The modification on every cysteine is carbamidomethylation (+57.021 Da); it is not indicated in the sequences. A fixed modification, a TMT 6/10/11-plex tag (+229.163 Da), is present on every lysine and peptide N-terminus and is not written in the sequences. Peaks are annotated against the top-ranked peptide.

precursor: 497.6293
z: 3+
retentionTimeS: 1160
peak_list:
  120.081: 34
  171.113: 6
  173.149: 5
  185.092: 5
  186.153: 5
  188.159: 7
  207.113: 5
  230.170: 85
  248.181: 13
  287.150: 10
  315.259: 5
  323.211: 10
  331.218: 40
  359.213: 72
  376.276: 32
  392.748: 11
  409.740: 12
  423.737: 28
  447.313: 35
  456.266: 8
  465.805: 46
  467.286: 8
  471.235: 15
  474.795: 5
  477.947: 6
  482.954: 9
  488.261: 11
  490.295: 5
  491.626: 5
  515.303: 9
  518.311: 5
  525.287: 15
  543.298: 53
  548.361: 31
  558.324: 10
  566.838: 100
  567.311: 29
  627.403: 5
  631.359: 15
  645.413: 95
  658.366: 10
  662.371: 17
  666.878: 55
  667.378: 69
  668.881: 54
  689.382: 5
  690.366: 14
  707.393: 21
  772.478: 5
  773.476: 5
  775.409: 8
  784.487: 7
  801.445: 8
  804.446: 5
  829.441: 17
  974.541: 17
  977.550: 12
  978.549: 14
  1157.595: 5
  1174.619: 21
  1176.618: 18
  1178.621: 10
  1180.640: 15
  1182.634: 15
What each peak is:
| m/z | ion |
|---|---|
| 566.838 | y(8)²⁺ |
| 645.413 | y(4) |
| 230.170 | whole tag |
| 359.213 | b(1) |
| 543.298 | b(3) |
| 331.218 | a(1) |
| 447.313 | y(2) |
| 120.081 | F immonium |
| 376.276 | y(1) |
| 548.361 | y(3) |
| 423.737 | b(5)²⁺ |
| 662.371 | a(4) |
| 829.441 | b(5)-NH3 |
| 525.287 | b(3)-H2O |
| 690.366 | b(4) |
| 488.261 | PSFR internal |
| 392.748 | y(5)-NH3²⁺ |
| 558.324 | y(8)-NH3²⁺ |
| 323.211 | y(4)²⁺ |
| 515.303 | a(3) |
| 456.266 | b(2) |
| 784.487 | y(5)-NH3 |
| 627.403 | y(4)-H2O |
| 518.311 | y(7)²⁺ |
| 474.795 | y(6)²⁺ |
| 491.626 | parent-H2O³⁺ |
| 185.092 | PS internal |
Proposed peptides:
1. EPSFRPTAK	0.99
Elemental formula: C62[13C]8H113N15[15N]2O18
Calculated mass: 1489.8659 Da
Precursor error: +0.1 ppm
Intensity explained: 57%
Cleavages seen: 8 of 8
Protein: Serine/threonine-protein kinase 24 (Stk24, B0LT89)
Protein positions: 258-266
Organism: Rattus norvegicus
Observed mass: 1489.866 Da

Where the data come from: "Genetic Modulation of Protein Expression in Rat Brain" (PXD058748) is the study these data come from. Species: Rattus norvegicus. The protease here was trypsin. Precursors were fragmented using HCD; instrument: Orbitrap Fusion.